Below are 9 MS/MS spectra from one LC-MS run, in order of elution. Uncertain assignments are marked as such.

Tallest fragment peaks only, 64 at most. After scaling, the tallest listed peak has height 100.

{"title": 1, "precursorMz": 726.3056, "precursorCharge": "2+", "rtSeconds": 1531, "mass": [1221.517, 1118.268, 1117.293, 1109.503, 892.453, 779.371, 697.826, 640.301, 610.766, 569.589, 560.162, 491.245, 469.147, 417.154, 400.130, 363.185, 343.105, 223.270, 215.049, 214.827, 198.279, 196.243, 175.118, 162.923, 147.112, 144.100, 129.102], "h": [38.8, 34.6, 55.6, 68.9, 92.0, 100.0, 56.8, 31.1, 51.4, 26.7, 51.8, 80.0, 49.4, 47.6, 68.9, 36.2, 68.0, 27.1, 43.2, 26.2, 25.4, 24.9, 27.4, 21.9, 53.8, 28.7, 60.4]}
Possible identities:
- C[Pyro-carbamidomethyl]AQGC[Carbamidomethyl]IC[Carbamidomethyl]KGASEK, probability 75%
- something else, probability 25%
Marked peaks:
147.112  y1
363.185  y3
491.245  y5
779.371  y7
892.453  y8
1109.503  y10
215.049  b2
343.105  b3
400.130  b4
560.162  b5
129.102  y1-H2O
610.766  y11-NH3++
417.154  int. AQGC[Carbamidomethyl]

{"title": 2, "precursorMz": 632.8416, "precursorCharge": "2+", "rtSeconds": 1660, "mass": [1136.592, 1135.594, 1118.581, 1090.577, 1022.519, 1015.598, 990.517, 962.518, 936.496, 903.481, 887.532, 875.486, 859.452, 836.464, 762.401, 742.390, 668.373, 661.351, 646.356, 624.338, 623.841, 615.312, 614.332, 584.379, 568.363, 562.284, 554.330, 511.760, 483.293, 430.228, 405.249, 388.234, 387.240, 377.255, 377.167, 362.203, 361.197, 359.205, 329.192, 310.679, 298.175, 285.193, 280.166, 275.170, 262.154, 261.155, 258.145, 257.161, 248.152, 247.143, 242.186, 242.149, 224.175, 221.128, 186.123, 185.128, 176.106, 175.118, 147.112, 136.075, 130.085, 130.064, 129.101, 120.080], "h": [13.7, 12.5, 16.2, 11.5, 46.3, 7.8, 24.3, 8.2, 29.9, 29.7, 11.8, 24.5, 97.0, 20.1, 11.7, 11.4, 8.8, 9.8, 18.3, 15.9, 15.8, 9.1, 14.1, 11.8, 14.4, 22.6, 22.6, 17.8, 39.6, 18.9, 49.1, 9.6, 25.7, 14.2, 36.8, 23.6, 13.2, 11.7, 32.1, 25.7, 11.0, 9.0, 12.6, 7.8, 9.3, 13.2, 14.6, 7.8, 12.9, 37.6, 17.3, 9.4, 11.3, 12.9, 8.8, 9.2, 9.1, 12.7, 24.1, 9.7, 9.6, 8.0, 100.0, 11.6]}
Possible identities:
- TARPPPPWSQK, probability 99%
Precursor mass error: -3.0 ppm
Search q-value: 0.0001
Residues whose order the peaks leave open: T1-R3
Marked peaks:
147.112  y1
275.170  y2
362.203  y3
742.390  y6
936.496  y8
329.192  b3
262.154  b5++
310.679  b6++
359.205  b7++
903.481  b8
990.517  b9
1118.581  b10
129.101  y1-H2O
130.085  y1-NH3
257.161  y2-H2O
258.145  y2-NH3
875.486  a8
962.518  a9
1090.577  a10
623.841  precursor-H2O++
624.338  precursor-NH3++

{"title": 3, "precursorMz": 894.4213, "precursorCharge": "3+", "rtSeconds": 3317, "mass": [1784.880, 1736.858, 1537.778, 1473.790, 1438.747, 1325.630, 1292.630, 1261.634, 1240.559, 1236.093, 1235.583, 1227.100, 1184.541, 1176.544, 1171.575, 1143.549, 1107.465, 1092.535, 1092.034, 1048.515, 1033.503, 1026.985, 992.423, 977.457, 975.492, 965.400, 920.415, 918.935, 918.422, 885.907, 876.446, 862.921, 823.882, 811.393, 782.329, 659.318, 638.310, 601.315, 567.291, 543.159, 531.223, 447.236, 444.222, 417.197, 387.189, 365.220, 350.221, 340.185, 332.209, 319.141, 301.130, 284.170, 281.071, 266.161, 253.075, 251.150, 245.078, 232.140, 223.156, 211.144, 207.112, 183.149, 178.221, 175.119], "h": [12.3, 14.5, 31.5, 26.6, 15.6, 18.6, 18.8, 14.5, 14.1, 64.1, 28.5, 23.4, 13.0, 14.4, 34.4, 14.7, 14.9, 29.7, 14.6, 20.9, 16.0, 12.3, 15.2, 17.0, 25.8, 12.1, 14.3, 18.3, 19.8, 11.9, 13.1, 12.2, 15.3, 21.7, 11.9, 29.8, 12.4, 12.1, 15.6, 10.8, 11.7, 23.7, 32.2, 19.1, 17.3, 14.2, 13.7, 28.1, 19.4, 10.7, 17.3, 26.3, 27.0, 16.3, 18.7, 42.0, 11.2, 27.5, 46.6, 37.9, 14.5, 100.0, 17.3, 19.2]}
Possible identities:
- IAQSTEVLFQGQASLDC[Carbamidomethyl]GHGHPDGR as its M+1 isotope, probability 85%
- something else, probability 15%
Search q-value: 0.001
Residues whose order the peaks leave open: I1-Q3, S4-Q10, G11-D16, C17-H19, G20-H21, P22-D23
Marked peaks:
175.119  y1
232.140  y2
444.222  y4
638.310  y6
992.423  y9
782.329  y15++
1184.541  y22++

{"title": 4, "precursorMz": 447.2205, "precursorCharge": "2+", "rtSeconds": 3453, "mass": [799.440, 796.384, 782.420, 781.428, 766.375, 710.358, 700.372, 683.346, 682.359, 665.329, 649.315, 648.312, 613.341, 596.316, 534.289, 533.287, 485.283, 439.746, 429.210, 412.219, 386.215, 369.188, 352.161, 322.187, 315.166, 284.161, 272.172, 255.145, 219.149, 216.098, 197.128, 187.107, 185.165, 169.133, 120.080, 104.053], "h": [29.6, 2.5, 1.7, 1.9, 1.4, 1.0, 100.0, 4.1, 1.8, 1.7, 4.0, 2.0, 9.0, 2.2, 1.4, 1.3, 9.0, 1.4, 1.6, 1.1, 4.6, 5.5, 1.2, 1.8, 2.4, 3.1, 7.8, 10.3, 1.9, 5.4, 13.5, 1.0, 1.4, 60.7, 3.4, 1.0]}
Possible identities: unknown

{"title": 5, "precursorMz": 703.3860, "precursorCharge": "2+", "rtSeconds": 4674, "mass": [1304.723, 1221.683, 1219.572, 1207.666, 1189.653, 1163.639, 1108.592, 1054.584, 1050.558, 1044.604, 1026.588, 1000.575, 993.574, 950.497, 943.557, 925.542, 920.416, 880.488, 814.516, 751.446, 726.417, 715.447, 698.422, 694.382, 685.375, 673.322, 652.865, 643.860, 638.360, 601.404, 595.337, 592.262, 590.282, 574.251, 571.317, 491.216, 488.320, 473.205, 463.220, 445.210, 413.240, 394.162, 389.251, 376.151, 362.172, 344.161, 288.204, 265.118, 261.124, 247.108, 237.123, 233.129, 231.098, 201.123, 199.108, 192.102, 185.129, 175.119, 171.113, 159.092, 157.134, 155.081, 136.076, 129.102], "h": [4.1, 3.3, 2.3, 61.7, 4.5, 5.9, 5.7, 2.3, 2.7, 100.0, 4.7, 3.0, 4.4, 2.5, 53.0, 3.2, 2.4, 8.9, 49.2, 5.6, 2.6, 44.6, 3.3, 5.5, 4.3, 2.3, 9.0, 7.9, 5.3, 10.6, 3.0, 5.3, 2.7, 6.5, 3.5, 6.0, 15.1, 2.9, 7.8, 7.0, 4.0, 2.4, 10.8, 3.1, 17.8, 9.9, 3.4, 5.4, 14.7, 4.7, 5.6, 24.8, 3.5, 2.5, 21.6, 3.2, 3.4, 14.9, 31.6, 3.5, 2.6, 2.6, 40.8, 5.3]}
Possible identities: not identified

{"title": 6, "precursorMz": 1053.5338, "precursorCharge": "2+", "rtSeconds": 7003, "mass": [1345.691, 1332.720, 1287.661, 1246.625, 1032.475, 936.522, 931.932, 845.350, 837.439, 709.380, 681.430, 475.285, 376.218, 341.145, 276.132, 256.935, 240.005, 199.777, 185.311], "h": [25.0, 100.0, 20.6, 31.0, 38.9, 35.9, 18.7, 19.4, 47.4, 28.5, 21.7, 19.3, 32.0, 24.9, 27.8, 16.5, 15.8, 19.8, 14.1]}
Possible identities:
- FQTGPENPWLVQAYVSAAK, probability 90%
Precursor mass error: -2.4 ppm
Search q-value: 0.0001
Residues whose order the peaks leave open: F1-Q2, T3-N7, P8-L10, A13-Y14, S16-K19
Marked peaks:
376.218  y4
475.285  y5
709.380  y7
837.439  y8
936.522  y9
1332.720  y12
276.132  b2
341.145  int. PEN

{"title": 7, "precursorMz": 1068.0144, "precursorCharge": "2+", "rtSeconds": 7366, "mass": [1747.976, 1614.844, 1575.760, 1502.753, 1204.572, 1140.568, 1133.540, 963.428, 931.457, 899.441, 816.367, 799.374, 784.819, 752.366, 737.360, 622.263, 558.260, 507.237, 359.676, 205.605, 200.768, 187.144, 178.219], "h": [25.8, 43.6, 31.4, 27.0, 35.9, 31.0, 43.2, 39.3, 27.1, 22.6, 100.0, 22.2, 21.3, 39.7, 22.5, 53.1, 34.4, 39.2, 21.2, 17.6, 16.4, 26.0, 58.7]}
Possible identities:
- TLMSAEANLAGLFPPN[Deamidated]GM[Oxidation]QR, probability 90%
Precursor mass error: -2.1 ppm
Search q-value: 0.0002
Residues whose order the peaks leave open: T1-E6, A7-L9, G11-L12, G17-R20
Marked peaks:
507.237  y4
622.263  y5
816.367  y7
963.428  y8
1133.540  y10
1204.572  y11
1502.753  y14
931.457  b9
558.260  y5-CH4SO
752.366  y7-CH4SO
899.441  y8-CH4SO
187.144  a2

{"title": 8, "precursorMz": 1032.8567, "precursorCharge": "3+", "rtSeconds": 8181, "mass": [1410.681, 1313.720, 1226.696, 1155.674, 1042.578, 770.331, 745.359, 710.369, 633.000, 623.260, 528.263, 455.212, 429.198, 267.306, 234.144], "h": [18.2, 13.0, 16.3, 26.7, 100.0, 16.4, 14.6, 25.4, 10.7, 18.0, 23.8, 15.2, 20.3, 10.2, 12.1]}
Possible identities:
- EVEAVIPDHC[Carbamidomethyl]IFASNTSALPIS[Formyl]EIAAVSK, probability 30%
- something else, probability 70%
Marked peaks:
234.144  y2
1042.578  y10
1155.674  y11
1226.696  y12
1313.720  y13
429.198  b4
528.263  b5
1410.681  b12
455.212  int. PIS[Formyl]E
623.260  int. PDHC[Carbamidomethyl]I
770.331  int. PDHC[Carbamidomethyl]IF

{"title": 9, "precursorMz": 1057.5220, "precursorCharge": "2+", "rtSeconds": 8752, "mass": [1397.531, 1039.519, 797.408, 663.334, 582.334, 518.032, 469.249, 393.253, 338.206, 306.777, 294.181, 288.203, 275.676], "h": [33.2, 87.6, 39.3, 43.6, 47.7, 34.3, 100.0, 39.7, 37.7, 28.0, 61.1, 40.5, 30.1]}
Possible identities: not identified

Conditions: The material is from Homo sapiens. Conditions of this sample: material: retinal pigment epithelium, organelle-enriched fraction; clinical group: early AMD (Minnesota Grading System stage 2). Proteins were proteolysed with trypsin. MS instrument: Orbitrap Fusion Lumos.